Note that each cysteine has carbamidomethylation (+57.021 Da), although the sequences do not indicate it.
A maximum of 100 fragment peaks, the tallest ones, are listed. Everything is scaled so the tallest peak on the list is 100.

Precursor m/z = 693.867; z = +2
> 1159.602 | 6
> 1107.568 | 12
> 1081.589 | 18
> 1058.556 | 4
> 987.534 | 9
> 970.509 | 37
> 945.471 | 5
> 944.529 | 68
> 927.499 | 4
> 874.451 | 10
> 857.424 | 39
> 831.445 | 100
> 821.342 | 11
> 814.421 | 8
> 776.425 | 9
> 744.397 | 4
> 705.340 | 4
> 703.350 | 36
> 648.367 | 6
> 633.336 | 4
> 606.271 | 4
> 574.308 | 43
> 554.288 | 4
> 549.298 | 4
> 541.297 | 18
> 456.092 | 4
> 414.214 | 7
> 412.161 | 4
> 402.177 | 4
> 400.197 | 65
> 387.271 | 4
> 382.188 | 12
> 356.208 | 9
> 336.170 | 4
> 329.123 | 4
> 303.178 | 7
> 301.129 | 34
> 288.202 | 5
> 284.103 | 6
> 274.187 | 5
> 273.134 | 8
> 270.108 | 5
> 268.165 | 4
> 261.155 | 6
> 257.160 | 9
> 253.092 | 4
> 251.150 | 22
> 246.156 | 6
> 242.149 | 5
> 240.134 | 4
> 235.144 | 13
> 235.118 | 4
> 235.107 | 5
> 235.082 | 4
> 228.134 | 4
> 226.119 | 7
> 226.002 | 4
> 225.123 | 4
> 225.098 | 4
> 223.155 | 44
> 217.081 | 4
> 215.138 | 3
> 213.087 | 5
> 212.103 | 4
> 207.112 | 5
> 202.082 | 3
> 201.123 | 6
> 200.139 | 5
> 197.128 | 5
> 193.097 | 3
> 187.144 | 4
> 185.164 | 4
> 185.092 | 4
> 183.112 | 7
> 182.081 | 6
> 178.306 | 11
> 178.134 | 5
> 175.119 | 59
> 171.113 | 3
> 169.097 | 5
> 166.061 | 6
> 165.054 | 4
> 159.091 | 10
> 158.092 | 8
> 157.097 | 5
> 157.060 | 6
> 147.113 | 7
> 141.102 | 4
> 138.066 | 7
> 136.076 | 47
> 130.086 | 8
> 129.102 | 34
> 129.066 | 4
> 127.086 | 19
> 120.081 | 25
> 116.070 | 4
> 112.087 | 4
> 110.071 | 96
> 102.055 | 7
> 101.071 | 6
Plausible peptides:
1. (carb)-VYHIKEGGWVR (confidence 0.85)
Modified residues: carbamylation on the N-terminus; Molecular formula: C64H95N19O16; Calculated mass: 1385.7204 Da; Share of listed intensity explained: 57%; Protein's organism: Scylla paramamosain; Order not fixed by the main ion series: V1-Y2, G7-W9
Fragment ions: {"y7": 831.445, "imm. H": 110.071, "y8": 944.529, "int. GGWV": 400.197, "y1": 175.119, "imm. Y": 136.076, "int. HI-CO": 223.155, "y5": 574.308, "y6": 703.350, "int. YH": 301.129, "int. HI": 251.150, "y9": 1081.589, "y9++": 541.297, "imm. W": 159.091, "y2-NH3": 257.160, "int. YH-CO": 273.134, "y1-NH3": 158.092, "y7-NH3": 814.421, "int. YHI": 414.214, "imm. E": 102.055, "y2": 274.187, "imm. R-NH3": 112.087, "y8-NH3": 927.499}

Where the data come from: The biological source of the sample is Scylla paramamosain. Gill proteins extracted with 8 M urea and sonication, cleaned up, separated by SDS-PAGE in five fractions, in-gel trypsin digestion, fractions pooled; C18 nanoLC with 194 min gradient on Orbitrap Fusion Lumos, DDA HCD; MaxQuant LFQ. The protease here was trypsin. Fragmentation was carried out by HCD, with Orbitrap Fusion Lumos as the instrument.